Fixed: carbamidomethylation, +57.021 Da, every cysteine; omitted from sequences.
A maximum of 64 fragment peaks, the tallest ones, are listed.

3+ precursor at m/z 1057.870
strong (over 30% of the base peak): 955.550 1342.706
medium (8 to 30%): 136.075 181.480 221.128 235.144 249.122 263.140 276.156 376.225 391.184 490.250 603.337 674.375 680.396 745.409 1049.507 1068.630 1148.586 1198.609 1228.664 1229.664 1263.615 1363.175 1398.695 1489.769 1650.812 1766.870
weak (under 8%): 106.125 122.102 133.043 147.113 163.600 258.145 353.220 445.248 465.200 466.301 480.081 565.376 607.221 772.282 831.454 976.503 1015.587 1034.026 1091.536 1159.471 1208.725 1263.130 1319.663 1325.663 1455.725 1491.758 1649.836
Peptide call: VYLASLETLDN[Deamidated]GKPFQESYALDLDEVIK (98%)
Chemical formula: C144H223N31O49
Theoretical neutral mass: 3170.5911 Da
Bond coverage: 15 of 27
From protein: Aldehyde dehydrogenase X, mitochondrial (ALDH1B1, P30837)
Residues: 117-144
Protein's organism: Homo sapiens
Precursor neutral mass: 3170.588 Da
Assignments: y5 603.337; y15 1766.870; b2 263.140; a2 235.144; y25^2 1398.695; y21^2 1198.609; b3 376.225; immonium Y 136.075; y24^2 1363.175; y19^2 1091.536; b15 1649.836; y22^2 1263.130; y7 831.454; y17^2 976.503; y18^2 1034.026; y9 1015.587; y23^2 1319.663; y1 147.113

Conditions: Taxon: Homo sapiens. The study asks which post-translational modifications leucyl-tRNA synthetase (LARS) acquires when cells are stimulated with amino acids, linked to its lysosomal, mTORC1-activating role. FLAG-tagged LARS expressed in HEK293T cells was affinity-purified after 24 h amino acid starvation or after 1 h amino acid restimulation, and the LARS gel band was analysed for phosphorylation. Sample conditions: strain: HEK293T; material: cells; genotype: overexpression of FLAG-tagged LARS; extract: anti-FLAG affinity purification, in-gel digest of LARS band. Proteolysis was carried out with trypsin. Acquisition was done on Orbitrap Eclipse.